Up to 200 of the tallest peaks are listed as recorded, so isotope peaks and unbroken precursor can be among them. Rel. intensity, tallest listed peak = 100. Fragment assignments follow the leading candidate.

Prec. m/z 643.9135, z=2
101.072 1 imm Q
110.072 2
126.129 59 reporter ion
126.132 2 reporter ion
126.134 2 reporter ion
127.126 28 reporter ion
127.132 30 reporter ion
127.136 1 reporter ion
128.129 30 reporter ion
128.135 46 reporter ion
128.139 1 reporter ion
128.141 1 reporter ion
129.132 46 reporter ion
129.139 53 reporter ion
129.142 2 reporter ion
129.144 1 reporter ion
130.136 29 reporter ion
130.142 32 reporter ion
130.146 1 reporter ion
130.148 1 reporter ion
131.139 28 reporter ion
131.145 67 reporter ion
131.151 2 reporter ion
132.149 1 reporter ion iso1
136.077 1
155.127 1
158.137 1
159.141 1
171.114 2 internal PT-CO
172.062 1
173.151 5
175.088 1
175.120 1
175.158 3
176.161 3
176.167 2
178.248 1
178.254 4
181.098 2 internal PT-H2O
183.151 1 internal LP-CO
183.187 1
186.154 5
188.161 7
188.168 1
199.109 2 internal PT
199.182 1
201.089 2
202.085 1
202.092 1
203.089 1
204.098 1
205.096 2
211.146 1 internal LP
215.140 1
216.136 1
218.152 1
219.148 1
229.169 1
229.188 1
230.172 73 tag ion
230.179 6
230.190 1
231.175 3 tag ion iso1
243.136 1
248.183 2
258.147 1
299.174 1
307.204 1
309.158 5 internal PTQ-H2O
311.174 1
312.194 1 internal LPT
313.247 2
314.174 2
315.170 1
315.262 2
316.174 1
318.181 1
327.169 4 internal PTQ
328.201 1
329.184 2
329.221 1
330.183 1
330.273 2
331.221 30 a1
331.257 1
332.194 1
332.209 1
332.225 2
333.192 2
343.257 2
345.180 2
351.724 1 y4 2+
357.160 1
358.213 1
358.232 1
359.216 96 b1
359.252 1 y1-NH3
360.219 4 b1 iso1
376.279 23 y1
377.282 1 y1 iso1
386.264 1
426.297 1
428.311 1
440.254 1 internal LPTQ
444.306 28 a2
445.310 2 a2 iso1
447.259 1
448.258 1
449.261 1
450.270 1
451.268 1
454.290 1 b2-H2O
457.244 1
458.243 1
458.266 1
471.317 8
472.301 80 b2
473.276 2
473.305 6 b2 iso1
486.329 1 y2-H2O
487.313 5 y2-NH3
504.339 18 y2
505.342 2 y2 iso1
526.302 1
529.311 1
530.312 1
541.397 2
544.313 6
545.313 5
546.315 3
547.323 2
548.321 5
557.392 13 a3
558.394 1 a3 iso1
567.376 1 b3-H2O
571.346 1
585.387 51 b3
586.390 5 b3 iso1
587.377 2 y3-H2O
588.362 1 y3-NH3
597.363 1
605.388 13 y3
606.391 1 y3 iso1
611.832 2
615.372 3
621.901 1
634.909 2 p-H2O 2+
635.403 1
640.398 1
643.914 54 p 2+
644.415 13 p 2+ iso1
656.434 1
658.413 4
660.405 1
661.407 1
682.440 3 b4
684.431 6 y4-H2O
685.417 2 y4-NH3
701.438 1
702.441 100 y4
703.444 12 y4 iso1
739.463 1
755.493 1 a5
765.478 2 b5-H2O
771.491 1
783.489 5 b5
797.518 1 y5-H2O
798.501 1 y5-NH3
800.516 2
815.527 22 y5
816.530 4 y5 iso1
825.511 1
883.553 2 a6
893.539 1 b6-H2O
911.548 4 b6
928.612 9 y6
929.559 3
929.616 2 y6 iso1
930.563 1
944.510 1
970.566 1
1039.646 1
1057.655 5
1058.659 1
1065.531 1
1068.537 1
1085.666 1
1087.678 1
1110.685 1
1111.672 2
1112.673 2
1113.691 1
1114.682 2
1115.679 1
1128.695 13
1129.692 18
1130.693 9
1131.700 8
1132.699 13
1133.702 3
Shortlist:
1. (+229.16)-EILPTQK(+229.16) - very strong
Modifications: a TMT 6/10/11-plex tag on the N-terminus and a TMT 6/10/11-plex tag on K7 | Elemental formula: C53[13C]8H105N11[15N]2O16 | Calculated monoisotopic mass: 1285.8011 Da | Precursor mass error: +8.8 ppm | Intensity explained: 83% | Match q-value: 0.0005 | Protein: Succinate--CoA ligase (ADP-forming) (Dhaf_3089, B8G051) | Location: 347-353 | Protein's organism: Desulfitobacterium hafniense

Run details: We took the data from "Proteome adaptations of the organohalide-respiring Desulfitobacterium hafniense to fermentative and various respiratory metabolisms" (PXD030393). Derived from Desulfitobacterium hafniense DCB-2. The sample: strain: DCB-2; material: cells; extract: OFF-Gel peptide fraction; fraction: 07. For digestion, trypsin was used. MS2 spectra: HCD, acquired on Orbitrap Fusion Lumos.